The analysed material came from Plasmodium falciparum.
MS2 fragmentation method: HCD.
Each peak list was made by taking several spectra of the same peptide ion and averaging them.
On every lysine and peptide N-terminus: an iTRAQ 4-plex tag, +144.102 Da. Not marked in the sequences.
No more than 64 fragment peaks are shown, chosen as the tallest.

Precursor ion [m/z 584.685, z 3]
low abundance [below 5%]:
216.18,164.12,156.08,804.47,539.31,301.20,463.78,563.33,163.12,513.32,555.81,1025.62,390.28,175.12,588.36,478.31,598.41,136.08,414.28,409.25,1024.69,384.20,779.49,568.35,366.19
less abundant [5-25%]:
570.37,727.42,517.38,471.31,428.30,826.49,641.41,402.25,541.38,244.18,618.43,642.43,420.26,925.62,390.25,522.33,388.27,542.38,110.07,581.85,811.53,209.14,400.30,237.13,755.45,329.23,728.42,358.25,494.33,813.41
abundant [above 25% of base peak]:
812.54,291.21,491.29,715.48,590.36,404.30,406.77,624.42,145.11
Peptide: ALVITHFVHVAEK 99%
Modified residues: only the fixed ones | Stretches of unproven order: A1-L2
Labelled peaks:
m/z 110.07: imm. H
m/z 145.11: whole tag
m/z 291.21: y1
m/z 329.23: b2
m/z 384.20: internal HFV
m/z 390.25: b6 2+
m/z 400.30: a3
m/z 402.25: y2-H2O
m/z 420.26: y2
m/z 428.30: b3
m/z 463.78: b7 2+
m/z 491.29: y3
m/z 513.32: b8 2+
m/z 541.38: b4
m/z 542.38: b4 isotope
m/z 555.81: y8 2+
m/z 581.85: b9 2+
m/z 590.36: y4
m/z 624.42: b5-H2O
m/z 642.43: b5
m/z 727.42: y5
m/z 728.42: y5 isotope
m/z 779.49: b6
m/z 826.49: y6
m/z 1025.62: b8